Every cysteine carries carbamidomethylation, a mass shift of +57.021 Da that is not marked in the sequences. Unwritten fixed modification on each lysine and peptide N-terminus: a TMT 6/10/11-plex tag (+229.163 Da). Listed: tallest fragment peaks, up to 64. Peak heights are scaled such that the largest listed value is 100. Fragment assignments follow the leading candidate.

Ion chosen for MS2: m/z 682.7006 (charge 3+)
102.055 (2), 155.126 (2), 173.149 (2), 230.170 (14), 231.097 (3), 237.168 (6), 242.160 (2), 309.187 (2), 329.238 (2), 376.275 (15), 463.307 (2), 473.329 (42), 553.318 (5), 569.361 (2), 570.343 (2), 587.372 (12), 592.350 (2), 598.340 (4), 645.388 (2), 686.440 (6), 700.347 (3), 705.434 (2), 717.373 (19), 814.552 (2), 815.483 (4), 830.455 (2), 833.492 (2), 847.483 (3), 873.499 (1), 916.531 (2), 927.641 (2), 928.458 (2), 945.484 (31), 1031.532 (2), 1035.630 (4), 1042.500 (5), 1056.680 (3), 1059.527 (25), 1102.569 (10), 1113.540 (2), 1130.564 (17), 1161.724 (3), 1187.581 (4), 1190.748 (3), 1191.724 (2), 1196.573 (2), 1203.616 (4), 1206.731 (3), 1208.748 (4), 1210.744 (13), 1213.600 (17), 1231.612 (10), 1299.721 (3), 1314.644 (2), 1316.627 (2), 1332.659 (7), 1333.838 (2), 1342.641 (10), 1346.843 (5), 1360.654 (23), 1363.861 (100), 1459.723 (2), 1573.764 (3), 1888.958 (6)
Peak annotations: 376.275 = y1, 473.329 = y2, 237.168 = y2^2, 587.372 = y3, 686.440 = y4, 815.483 = y5, 916.531 = y6, 717.373 = b4, 830.455 = b5, 945.484 = b6, 1059.527 = b7, 1130.564 = b8, 1231.612 = b9, 1360.654 = b10, 1459.723 = b11, 1573.764 = b12, 569.361 = y3-H2O, 570.343 = y3-NH3, 700.347 = b4-NH3, 928.458 = b6-NH3, 1042.500 = b7-NH3, 1113.540 = b8-NH3, 1213.600 = b9-H2O, 1342.641 = b10-H2O, 1031.532 = a7, 1102.569 = a8, 1203.616 = a9, 1332.659 = a10, 231.097 = internal TE, 102.055 = Imm-E, 230.170 = cleaved tag
First choice: RSEDLDNATEVNPK
How sure: secure
Modifications: only the fixed ones | Molecular formula: C80[13C]8H146N22[15N]2O31 | Backbone bonds with an ion: 10 of 13 | Organism: Homo sapiens | Order not shown by the fragments: R1-D4

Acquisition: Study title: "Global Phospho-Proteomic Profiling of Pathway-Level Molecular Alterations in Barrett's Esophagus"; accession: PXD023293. The analysed material came from Homo sapiens. The protein sample was treated with trypsin for digestion. Spectra were acquired on Q Exactive HF-X. Charge deconvolution was applied to those fragments whose charge was readable.